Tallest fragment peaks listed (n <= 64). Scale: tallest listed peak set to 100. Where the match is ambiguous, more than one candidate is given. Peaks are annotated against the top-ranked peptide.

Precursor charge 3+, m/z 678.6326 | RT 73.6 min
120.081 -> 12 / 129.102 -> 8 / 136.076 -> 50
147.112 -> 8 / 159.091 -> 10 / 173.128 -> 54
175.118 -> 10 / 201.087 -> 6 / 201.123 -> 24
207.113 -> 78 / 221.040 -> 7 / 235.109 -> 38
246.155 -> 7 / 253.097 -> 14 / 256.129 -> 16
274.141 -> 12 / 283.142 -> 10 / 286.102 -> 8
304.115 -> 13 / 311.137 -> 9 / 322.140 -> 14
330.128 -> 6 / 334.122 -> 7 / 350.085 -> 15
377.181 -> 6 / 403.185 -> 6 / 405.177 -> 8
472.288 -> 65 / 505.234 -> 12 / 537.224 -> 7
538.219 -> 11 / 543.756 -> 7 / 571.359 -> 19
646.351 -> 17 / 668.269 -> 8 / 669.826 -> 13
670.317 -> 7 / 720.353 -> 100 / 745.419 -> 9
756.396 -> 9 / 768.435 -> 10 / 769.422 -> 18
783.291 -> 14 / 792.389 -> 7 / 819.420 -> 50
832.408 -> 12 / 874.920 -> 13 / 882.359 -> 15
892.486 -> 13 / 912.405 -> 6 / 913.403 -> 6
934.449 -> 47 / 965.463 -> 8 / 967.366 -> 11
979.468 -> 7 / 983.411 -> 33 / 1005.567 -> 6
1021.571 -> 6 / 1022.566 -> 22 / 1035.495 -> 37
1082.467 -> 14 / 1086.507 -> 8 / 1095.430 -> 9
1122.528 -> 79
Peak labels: 147.112 is y1, 967.366 is y8, 1095.430 is y9, 201.123 is b2, 129.102 is y1-18, 173.128 is a2, 120.081 is imm. F, 136.076 is imm. Y
Proposed peptides:
  TVYFAEEVQC[Methylthio]EGNSFHK (90%)
Calculated monoisotopic mass: 2032.8659 Da; Mass error: +4.9 ppm; Intensity explained: 15%; Backbone bonds with an ion: 4 of 16; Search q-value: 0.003; Observed mass: 2032.876 Da

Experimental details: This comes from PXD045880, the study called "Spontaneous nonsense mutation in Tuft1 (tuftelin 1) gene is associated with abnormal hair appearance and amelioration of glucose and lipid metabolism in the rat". Material from Rattus norvegicus was analysed. Conditions of this sample: strain: BXH6 recombinant inbred; material: liver; genotype: wild type. Enzyme used for proteolysis: trypsin. Fragmentation was carried out by HCD, with Orbitrap Exploris 480 as the instrument.